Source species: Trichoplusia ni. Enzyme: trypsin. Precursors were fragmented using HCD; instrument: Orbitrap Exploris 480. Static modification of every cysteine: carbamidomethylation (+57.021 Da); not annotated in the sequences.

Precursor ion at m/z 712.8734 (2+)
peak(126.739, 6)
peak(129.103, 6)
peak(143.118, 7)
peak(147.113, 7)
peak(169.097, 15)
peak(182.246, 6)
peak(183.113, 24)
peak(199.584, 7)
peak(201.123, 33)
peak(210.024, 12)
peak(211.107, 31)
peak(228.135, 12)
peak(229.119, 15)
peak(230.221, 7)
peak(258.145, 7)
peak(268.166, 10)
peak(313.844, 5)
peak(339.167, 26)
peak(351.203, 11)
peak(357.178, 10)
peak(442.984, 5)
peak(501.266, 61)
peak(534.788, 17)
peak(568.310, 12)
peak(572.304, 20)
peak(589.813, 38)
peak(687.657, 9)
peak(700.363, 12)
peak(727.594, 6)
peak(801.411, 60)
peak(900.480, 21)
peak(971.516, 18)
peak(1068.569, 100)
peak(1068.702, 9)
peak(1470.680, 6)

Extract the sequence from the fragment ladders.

With a charge of 2+, the precursor at m/z 712.8734 amounts to 1423.732 Da as a neutral molecule.

y series, read from the C-terminus, starting from water plus a proton (19.018):
y1 147.113: +128.095 = K
y? 501.266: +354.153 = an open gap
y? 572.304: +71.038 = A
y? 700.363: +128.059 = Q
y? 801.411: +101.048 = T
y? 900.480: +99.069 = V
y? 971.516: +71.036 = A
y? 1068.569: +97.053 = P
Interval from the last y ion to the full peptide (MH+): 356.17 = an open gap

Series: b; read from: N-terminus; start: a proton (1.007):
b2 229.119: +228.112 = a gap that could be D + L/I, or E + V, or M + P
b3 357.178: +128.059 = Q

These steps get as far as (228.112 Da)QPAVTQA(354.153 Da)K, leaving the gaps open.

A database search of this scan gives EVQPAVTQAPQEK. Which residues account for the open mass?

EV accounts for the 228.112 gap (calc. 228.111).
PQE accounts for the 354.153 gap (calc. 354.154).
The whole peptide comes to 1423.731 Da, against 1423.732 measured.

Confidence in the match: 0.99
Annotated peaks: 1068.569 = y10, 501.266 = y4, 801.411 = y7, 589.813 = y11-H2O^2+, 201.123 = a2, 211.107 = b2-H2O, 339.167 = b3-H2O, 900.480 = y8, 572.304 = y5, 971.516 = y9, 534.788 = y10^2+, 229.119 = b2, 169.097 = int. PA, 568.310 = int. PAVTQA, 700.363 = y6, 228.135 = int. VQ, 357.178 = b3, 268.166 = int. PAV, 258.145 = y2-H2O, 147.113 = y1, 129.103 = y1-H2O